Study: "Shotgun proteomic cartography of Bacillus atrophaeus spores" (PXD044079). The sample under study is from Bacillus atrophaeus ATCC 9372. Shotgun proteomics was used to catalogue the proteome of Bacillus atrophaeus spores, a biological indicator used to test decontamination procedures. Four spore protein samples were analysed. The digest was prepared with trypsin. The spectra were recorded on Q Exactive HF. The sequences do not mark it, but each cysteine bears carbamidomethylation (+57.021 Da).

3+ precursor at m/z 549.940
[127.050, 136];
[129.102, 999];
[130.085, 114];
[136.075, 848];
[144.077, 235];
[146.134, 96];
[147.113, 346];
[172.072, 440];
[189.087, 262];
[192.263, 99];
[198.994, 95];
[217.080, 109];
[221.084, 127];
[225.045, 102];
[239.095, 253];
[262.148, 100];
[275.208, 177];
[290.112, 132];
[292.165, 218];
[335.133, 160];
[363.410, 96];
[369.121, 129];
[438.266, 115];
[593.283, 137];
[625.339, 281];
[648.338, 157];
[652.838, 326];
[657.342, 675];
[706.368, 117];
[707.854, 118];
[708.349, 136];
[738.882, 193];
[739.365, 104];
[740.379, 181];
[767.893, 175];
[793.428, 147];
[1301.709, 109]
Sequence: NGYGEKDM[Oxidation]SVLYKK
Conf.: 90%
Formula: C72H114N18O24S | Calculated monoisotopic mass: 1646.7974 Da | Cleavages seen: 5 of 13 | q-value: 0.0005 | Observed mass: 1646.798 Da | Order not fixed by the main ion series: N1-G2, G4-L11
Assignments: 129.102: y1-H2O, 130.085: y1-NH3, 136.075: Y immonium, 144.077: a2, 147.113: y1, 172.072: b2, 275.208: y2, 292.165: int. YK, 335.133: b3, 438.266: y3, 625.339: y11-CH4SO^2, 648.338: y11-H2O^2, 657.342: y11^2, 738.882: y12^2